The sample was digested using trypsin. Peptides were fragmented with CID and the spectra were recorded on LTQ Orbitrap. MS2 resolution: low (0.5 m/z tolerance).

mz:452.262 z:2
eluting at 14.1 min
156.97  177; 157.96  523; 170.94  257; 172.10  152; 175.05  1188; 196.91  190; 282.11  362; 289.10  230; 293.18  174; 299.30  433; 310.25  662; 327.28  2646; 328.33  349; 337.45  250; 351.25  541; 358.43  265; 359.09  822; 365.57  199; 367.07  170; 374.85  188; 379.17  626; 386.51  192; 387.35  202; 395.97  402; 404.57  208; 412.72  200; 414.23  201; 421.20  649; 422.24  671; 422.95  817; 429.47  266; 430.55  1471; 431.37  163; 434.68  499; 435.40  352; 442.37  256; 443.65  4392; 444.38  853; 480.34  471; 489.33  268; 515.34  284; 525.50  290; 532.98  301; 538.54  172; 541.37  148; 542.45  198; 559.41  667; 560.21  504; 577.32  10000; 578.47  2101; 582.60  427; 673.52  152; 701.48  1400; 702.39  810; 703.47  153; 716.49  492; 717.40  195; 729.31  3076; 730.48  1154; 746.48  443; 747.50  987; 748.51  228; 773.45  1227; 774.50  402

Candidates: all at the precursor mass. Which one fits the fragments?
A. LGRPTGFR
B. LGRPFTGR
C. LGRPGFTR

Choice A (LGRPTGFR).

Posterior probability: 99%
Fragment assignments: y1-NH3 157.96, y1 175.05, y5++ 289.10, b3-NH3 310.25, b3 327.28, y3 379.17, p-H2O++ 443.65, y4 480.34, y5 577.32, y5 isotope 578.47, b7 729.31, b7 isotope 730.48, y7-NH3 773.45, y7-NH3 isotope 774.50